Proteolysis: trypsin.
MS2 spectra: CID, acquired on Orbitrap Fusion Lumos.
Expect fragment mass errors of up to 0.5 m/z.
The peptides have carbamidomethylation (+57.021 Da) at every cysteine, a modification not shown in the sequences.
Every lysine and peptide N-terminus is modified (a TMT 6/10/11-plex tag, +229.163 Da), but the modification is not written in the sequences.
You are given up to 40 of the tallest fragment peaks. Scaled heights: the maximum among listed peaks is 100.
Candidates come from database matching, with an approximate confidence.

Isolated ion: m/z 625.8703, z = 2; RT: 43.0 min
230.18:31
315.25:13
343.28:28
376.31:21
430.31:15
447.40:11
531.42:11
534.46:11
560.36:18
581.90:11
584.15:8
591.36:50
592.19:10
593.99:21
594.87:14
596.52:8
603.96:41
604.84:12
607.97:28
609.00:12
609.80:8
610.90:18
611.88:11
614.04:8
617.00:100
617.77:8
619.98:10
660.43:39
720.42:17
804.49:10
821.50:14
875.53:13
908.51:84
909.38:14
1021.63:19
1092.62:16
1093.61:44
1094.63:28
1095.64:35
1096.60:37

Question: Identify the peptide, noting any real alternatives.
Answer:
1) ISTEGSAK - 99%

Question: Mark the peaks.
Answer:
mz,ion
315.25,a1
343.28,b1
376.31,y1
430.31,b2
447.40,y2
531.42,b3
534.46,y3
591.36,y4
592.19,y4 13C
617.00,prec-18^2
660.43,b4
720.42,y5
804.49,b6
821.50,y6
875.53,b7
908.51,y7
909.38,y7 13C

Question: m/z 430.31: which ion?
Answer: Ion b2 is the peak at m/z 430.31: the first 2 residues (IS), charge 1+.

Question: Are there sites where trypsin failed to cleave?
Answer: None present.